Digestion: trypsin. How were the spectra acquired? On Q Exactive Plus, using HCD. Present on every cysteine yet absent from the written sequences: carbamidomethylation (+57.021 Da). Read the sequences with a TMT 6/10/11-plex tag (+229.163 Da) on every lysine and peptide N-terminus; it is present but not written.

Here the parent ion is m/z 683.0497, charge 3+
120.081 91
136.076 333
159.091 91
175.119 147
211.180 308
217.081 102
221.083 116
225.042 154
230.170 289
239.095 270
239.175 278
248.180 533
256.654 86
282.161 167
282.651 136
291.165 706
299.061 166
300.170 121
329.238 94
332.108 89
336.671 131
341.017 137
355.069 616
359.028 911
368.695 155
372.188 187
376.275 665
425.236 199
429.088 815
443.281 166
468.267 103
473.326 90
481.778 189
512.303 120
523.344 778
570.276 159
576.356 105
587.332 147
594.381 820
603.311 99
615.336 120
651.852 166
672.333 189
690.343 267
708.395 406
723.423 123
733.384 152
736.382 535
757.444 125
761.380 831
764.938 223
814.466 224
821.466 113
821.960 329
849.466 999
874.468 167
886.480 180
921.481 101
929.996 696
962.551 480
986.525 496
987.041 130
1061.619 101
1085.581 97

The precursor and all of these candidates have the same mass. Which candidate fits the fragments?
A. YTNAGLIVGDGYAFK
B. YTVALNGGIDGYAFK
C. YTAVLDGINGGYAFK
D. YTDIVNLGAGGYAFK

A, YTNAGLIVGDGYAFK.

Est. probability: 0.99
Peak annotations:
376.275 y1
523.344 y2
594.381 y3
757.444 y4
814.466 y5
1085.581 y8
736.382 b5
849.466 b6
962.551 b7
1061.619 b8
821.466 a6
120.081 imm. F
136.076 imm. Y
230.170 cleaved tag